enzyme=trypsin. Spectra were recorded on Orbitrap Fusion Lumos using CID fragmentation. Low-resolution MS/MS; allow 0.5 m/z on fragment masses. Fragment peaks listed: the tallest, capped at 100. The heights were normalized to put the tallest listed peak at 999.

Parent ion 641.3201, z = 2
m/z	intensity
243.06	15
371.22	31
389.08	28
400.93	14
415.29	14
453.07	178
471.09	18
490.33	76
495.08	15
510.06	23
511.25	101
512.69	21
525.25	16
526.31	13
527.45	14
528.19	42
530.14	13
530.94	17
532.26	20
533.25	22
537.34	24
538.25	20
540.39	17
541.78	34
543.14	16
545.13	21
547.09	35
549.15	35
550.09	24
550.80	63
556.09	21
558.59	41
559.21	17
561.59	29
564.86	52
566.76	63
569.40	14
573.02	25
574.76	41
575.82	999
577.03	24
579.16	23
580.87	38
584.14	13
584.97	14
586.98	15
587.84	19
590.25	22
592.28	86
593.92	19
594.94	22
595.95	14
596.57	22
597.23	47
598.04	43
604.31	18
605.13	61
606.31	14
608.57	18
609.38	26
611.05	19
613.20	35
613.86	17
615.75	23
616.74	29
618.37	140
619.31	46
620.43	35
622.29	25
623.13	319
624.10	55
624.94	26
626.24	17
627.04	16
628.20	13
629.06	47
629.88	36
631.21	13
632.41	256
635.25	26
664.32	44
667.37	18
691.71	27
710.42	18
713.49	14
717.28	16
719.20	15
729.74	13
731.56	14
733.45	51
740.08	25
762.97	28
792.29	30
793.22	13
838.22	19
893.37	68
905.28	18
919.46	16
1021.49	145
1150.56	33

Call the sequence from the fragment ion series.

The neutral mass is 1280.626 Da for the 2+ precursor at m/z 641.3201.

From the C-terminus, the y series, with water plus one proton (19.018) as its origin:
y 549.15: +530.13 = a gap (residues unknown)
y 664.32: +115.17 = D
y 792.29: +127.97 = Q
From the final y ion to the whole peptide (MH+): 489.34 = a mass that would fit E + M, or F + L/I, or L/I + M(+15.99), or P + Y, after taking off the terminal +229.16

From the N-terminus, the b series, with one proton (1.007) as its origin:
b2 490.33: +489.32 = a mass that would fit E + M, or F + L/I, or L/I + M(+15.99), or P + Y, after taking off the terminal +229.16
b3 618.37: +128.04 = Q
b4 733.45: +115.08 = D
b5 893.37: +159.92 = C(+57.02)
b6 1021.49: +128.12 = Q
b7 1150.56: +129.07 = E
What is left from the last b ion to MH+ less water: 113.06 = L/I

So far the sequence reads (489.32 Da)QDC[+57.0215]QEL, with masses in place of the unread parts. L is written for L/I.

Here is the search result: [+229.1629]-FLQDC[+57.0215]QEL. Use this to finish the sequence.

- [+229.1629]-FL: calculated 489.315, observed 489.32
The whole peptide comes to 1280.627 Da, against 1280.626 measured.

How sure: 0.99
Annotation:
549.15: y4
664.32: y5
792.29: y6
490.33: b2
618.37: b3
733.45: b4
893.37: b5
1021.49: b6
1150.56: b7
371.22: y3-H2O
532.26: y4-NH3
632.41: parent-H2O²⁺
619.31: b3 M+1
793.22: y6 M+1